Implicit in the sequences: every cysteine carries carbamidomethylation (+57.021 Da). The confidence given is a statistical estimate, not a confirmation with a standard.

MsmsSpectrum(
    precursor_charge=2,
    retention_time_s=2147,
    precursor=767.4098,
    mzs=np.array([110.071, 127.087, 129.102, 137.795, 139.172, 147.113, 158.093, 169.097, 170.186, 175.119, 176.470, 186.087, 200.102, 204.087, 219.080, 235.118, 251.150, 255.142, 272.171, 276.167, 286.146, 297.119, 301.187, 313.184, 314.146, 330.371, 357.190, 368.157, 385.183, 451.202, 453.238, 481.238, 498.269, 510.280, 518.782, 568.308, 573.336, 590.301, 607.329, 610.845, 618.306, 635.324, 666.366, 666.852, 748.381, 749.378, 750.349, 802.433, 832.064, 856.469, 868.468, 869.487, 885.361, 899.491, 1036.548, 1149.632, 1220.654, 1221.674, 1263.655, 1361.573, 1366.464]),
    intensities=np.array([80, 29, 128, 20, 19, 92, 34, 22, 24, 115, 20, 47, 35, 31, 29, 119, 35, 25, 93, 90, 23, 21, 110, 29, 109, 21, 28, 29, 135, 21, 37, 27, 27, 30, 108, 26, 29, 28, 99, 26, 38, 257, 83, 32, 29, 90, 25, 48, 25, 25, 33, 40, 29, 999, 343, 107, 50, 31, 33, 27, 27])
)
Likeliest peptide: GQQALHPTQTTVPR (prob. 99%)
Molecular formula: C65H108N22O21 | Mass error: -0.6 ppm | Matched intensity: 72% | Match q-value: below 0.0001 | Source protein: Proline rich 36 (Prr36, E9PV26) | Residues: 313-326 | Observed mass: 1532.805 Da | Order taken from the database: G1-Q2, T8-Q9, T10-V12
Fragment matches: 175.119 (y1), 272.171 (y2), 573.336 (y5), 802.433 (y7), 899.491 (y8), 1036.548 (y9), 518.782 (y9++), 1149.632 (y10), 1220.654 (y11), 610.845 (y11++), 186.087 (b2), 314.146 (b3), 385.183 (b4), 498.269 (b5), 635.324 (b6), 481.238 (b9++), 255.142 (y2-NH3), 666.366 (y12-NH3++), 297.119 (b3-NH3), 368.157 (b4-NH3), 618.306 (b6-NH3), 158.093 (a2), 286.146 (a3), 357.190 (a4), 607.329 (a6), 200.102 (int QA), 235.118 (int HP), 251.150 (int LH), 313.184 (int QAL), 110.071 (imm(H))

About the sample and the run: Sample: Mus musculus. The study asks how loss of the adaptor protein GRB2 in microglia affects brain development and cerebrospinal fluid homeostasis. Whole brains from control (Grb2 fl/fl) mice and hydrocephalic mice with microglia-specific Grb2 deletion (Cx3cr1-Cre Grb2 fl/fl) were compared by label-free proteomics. Sample conditions: material: whole brain; genotype: wild type (Grb2 fl/fl control). The peptides result from digestion with trypsin. Spectra from Q Exactive Plus, fragmentation method HCD.